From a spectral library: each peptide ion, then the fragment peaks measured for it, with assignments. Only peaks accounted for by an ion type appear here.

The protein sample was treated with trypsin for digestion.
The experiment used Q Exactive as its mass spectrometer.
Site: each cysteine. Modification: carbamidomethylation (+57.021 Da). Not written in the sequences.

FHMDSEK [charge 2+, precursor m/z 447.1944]
110.07 66 H immonium
120.08 54 F immonium
129.10 61 y(1)-18
130.09 46 y(1)-17
147.11 53 y(1)
217.08 5 internal SE
241.11 5 internal HM-28
247.07 11 internal MD
257.14 36 a(2)
269.11 20 internal HM
276.16 13 y(2)
285.13 100 b(2)
316.10 8 internal MDS-18
334.11 11 internal MDS
363.19 41 y(3)
373.66 76 y(6)^2
384.13 16 internal HMD
416.17 11 b(3)
471.17 8 internal HMDS
478.21 23 y(4)
531.20 10 b(4)
591.24 7 y(5)-18
609.25 74 y(5)
746.31 13 y(6)
Confidence in the match: high, 99%

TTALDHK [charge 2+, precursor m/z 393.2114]
110.07 39 H immonium
129.10 31 y(1)-18
130.09 100 y(1)-17
147.11 27 y(1)
175.11 64 a(2)
185.09 28 b(2)-18
203.10 22 b(2)
225.10 8 internal DH-28
253.09 16 internal DH
256.13 10 b(3)-18
266.16 27 y(2)-18
284.17 58 y(2)
366.18 7 internal LDH
381.19 7 y(3)-18
399.20 15 y(3)
437.21 16 internal ALDH
494.27 11 y(4)-18
512.28 21 y(4)
565.31 18 y(5)-18
583.32 58 y(5)
621.30 7 b(6)-18
684.37 14 y(6)
Confidence in the match: high, 99%

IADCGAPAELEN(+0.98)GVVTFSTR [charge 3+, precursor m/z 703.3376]
157.13 13 a(2)
169.10 14 internal AP
175.12 33 y(1)
201.12 13 internal VT
215.14 19 internal EL-28
243.13 23 internal EL
298.14 29 internal PAE
363.20 14 y(3)
404.12 12 internal ADCG
411.23 19 internal PAEL
510.27 20 y(4)
588.24 41 b(6)
611.31 64 y(5)
710.38 85 y(6)
809.45 26 y(7)
866.47 30 y(8)
885.37 36 b(9)
964.47 13 y(9)-17
981.50 100 y(9)
998.46 14 b(10)
1110.54 46 y(10)
1223.62 20 y(11)
Confidence in the match: high, 99%

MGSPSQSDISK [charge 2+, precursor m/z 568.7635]
129.10 19 y(1)-18
147.11 34 y(1)
157.10 29 internal SP-28
161.07 17 a(2)
185.09 31 internal SP
189.07 68 b(2)
216.10 14 internal SQ
234.15 45 y(2)
276.10 49 b(3)
313.15 10 internal PSQ
347.23 24 y(3)
422.22 10 y(8)-18^2
431.22 88 y(8)^2
465.73 20 y(9)-18^2
515.21 46 internal PSQSD
549.29 40 y(5)
677.35 17 y(6)
746.37 12 y(7)-18
764.38 82 y(7)
861.43 100 y(8)
1005.49 48 y(10)
Confidence in the match: high, 99%